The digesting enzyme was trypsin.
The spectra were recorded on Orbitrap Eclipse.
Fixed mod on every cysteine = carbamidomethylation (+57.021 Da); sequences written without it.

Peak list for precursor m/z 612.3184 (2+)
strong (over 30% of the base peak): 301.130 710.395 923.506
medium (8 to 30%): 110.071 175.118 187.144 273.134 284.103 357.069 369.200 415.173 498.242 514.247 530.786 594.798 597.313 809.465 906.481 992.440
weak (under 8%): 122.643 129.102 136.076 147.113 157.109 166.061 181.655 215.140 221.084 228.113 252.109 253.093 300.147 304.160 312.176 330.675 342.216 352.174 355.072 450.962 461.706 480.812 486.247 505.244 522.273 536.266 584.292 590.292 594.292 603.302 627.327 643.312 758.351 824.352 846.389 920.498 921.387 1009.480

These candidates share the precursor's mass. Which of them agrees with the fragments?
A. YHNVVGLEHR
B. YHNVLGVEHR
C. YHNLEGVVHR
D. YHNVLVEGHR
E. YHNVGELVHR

Option D: YHNVLVEGHR. Match counts for b and y ions: 9 for A, 11 for B, 7 for C, 13 for D and 9 for E.

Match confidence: almost certain, 99%
Ion assignments: imm. H at 110.071, imm. Y at 136.076, y1-H2O at 157.109, y1 at 175.118, HN internal at 252.109, a2 at 273.134, b2 at 301.130, y2 at 312.176, y3-NH3 at 352.174, y3 at 369.200, b3 at 415.173, a4 at 486.247, y4 at 498.242, b4 at 514.247, y9-NH3 2+ at 522.273, y9 2+ at 530.786, y5 at 597.313, b5 at 627.327, y6 at 710.395, y7 at 809.465, y8-NH3 at 906.481, y8 at 923.506